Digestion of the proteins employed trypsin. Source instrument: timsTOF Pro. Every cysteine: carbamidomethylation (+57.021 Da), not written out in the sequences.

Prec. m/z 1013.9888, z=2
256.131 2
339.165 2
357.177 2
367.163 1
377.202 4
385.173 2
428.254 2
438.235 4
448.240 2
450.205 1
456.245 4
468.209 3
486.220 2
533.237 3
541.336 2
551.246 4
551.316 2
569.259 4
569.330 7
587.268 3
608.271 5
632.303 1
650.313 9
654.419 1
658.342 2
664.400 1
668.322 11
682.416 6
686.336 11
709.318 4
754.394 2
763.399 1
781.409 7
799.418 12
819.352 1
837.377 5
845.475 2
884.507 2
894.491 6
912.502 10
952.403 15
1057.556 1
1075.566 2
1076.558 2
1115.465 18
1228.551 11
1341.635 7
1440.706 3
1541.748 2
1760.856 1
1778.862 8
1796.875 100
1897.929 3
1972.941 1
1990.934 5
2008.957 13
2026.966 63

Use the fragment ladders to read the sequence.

The precursor appears at m/z 1013.9888 with charge 2+; its neutral mass is 2025.963 Da.

y ladder as read from the C-terminus, with water plus a proton (19.018) as the base:
y(n) 377.202: +358.184 = a gap, not read here
y(n) 448.240: +71.038 = A
y(n) 608.271: +160.031 = C(+57.02)
y(n) 709.318: +101.047 = T
y(n) 837.377: +128.059 = Q
y(n) 952.403: +115.026 = D
y(n) 1115.465: +163.062 = Y
y(n) 1228.551: +113.086 = L/I
y(n) 1341.635: +113.084 = L/I
y(n) 1440.706: +99.071 = V
y(n) 1541.748: +101.042 = T
y(n) 1796.875: +255.127 = a gap, not read here
y(n) 1897.929: +101.054 = T
Step from the last y ion to MH+: 129.04 = E

b series, N-terminal end first, starting from the mass of a proton (1.007):
b(n) 385.173: +384.166 = a gap, not read here
b(n) 486.220: +101.047 = T
b(n) 587.268: +101.048 = T
b(n) 686.336: +99.068 = V
b(n) 799.418: +113.082 = L/I
b(n) 912.502: +113.084 = L/I
b(n) 1075.566: +163.064 = Y

From b 385.173, y 1796.875 and the neutral mass: 154.07 = a gap consistent with G + P

That gives ET[154.07 Da]TTVLLYDQTCA[358.184 Da]; these steps do not settle the rest. L stands for leucine or isoleucine, which have the same mass.

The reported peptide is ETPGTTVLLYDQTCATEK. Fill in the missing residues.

Gap 154.07 -> PG (154.074)
Gap 358.184 -> TEK (358.185)
Total: 2025.956 Da calculated, 2025.963 Da from the precursor.

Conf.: 99%
Annotated peaks:
ion	m/z
int. TPG	256.131
a4	357.177
b4-H2O	367.163
y3	377.202
b4	385.173
y4	448.240
int. PGTTV	456.245
b5-H2O	468.209
b5	486.220
b6-H2O	569.259
int. PGTTVL	569.330
b6	587.268
y5	608.271
a7	658.342
b7-H2O	668.322
b7	686.336
y6	709.318
b8-H2O	781.409
b8	799.418
y7	837.377
a9	884.507
b9-H2O	894.491
b9	912.502
y8	952.403
b10-H2O	1057.556
b10	1075.566
y9	1115.465
y10	1228.551
y11	1341.635
y12	1440.706
y13	1541.748
y16-H2O	1778.862
y16	1796.875
y17	1897.929
parent	2026.966